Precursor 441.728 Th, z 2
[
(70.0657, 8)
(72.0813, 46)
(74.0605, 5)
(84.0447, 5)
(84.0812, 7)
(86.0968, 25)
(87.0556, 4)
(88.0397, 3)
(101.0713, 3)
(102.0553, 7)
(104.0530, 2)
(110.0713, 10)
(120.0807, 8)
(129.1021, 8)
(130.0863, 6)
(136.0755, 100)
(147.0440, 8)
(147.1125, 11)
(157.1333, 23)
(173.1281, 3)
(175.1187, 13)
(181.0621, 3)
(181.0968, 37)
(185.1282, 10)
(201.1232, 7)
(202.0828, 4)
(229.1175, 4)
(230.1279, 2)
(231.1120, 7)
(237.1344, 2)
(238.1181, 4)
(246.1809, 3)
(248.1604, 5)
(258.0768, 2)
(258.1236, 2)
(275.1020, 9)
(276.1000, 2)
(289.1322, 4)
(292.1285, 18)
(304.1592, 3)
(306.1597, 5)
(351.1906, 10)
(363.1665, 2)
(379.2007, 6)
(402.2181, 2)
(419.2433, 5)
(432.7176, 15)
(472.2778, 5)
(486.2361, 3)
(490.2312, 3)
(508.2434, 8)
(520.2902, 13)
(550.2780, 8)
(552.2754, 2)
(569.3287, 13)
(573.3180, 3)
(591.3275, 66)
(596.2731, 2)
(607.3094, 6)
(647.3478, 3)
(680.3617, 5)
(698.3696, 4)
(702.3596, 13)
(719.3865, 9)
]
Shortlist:
1. YQATLMR (prob. 90%)
2. YQATIMR (prob. 10%)
Mass alone cannot separate the I and L versions.
Chemical formula: C38H63N11O11S; Matched intensity: 48%; Backbone bonds with an ion: 6 of 6; Observed mass: 881.441 Da; Order not shown by the fragments: none
Marked peaks, assuming the first: [(74.0605, "imm T"), (84.0447, "imm Q-NH3"), (86.0968, "imm L/I"), (101.0713, "imm Q"), (104.0530, "imm M"), (136.0755, "imm Y"), (175.1187, "y1"), (275.1020, "b2-NH3"), (289.1322, "y2-NH3"), (292.1285, "b2"), (306.1597, "y2"), (351.1906, "y6-H2O²⁺"), (363.1665, "b3"), (402.2181, "y3-NH3"), (419.2433, "y3"), (520.2902, "y4"), (573.3180, "y5-H2O"), (591.3275, "y5"), (702.3596, "y6-NH3"), (719.3865, "y6")]

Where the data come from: The sample under study is from Nezara viridula. Conditions of this sample: material: salivary glands; sex and stage: mature female; extract: soluble protein extract, trypsin digest. The sample was digested using trypsin. Instrument used: Q Exactive Plus.